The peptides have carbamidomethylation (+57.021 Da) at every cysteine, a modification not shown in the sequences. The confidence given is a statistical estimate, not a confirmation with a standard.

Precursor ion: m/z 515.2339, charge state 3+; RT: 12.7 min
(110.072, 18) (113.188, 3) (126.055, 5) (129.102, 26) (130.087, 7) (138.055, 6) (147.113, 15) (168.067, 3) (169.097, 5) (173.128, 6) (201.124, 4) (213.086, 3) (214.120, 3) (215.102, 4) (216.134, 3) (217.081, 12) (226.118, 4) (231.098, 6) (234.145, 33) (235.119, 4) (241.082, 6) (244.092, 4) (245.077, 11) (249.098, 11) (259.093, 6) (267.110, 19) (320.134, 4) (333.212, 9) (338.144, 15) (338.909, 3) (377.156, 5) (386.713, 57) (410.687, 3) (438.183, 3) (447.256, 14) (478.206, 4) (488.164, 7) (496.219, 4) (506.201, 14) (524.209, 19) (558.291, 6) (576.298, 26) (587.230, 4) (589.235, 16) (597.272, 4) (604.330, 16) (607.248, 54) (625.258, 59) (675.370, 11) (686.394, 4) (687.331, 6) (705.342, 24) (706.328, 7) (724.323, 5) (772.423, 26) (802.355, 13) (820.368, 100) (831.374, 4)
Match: EHAGETVDEENVSK, probability 99%
Modified residues: none; Calculated monoisotopic mass: 1542.6798 Da; Error: +0.0 ppm; Share of listed intensity explained: 75%; Bonds covered: 11 of 13; From protein: Peptidyl-prolyl cis-trans isomerase E (NEZAVI_LOCUS8332, A0A9P0MII6); Protein positions: 106-119; Protein's organism: Nezara viridula; Precursor neutral mass: 1542.680 Da; Order not shown by the fragments: E1-H2, G4-E5
Fragment ions: 147.113: y1+ | 234.145: y2+ | 333.212: y3+ | 447.256: y4+ | 576.298: y5+ | 705.342: y6+ | 820.368: y7+ | 410.687: y7++ | 267.110: b2+ | 338.144: b3+ | 524.209: b5+ | 625.258: b6+ | 724.323: b7+ | 129.102: y1-H2O+ | 130.087: y1-NH3+ | 216.134: y2-H2O+ | 558.291: y5-H2O+ | 687.331: y6-H2O+ | 802.355: y7-H2O+ | 249.098: b2-H2O+ | 320.134: b3-H2O+ | 377.156: b4-H2O+ | 506.201: b5-H2O+ | 607.248: b6-H2O+ | 173.128: TV-CO internal | 201.124: TV internal | 213.086: ET-H2O internal | 214.120: NV internal | 215.102: VD internal | 217.081: DE-CO internal | 231.098: ET internal | 241.082: EE-H2O internal | 244.092: EN internal | 245.077: DE internal | 259.093: EE internal | 488.164: DEEN internal | 110.072: immonium H

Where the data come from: This sample is of Nezara viridula origin. For digestion, trypsin was used. Analysis was carried out on Q Exactive Plus.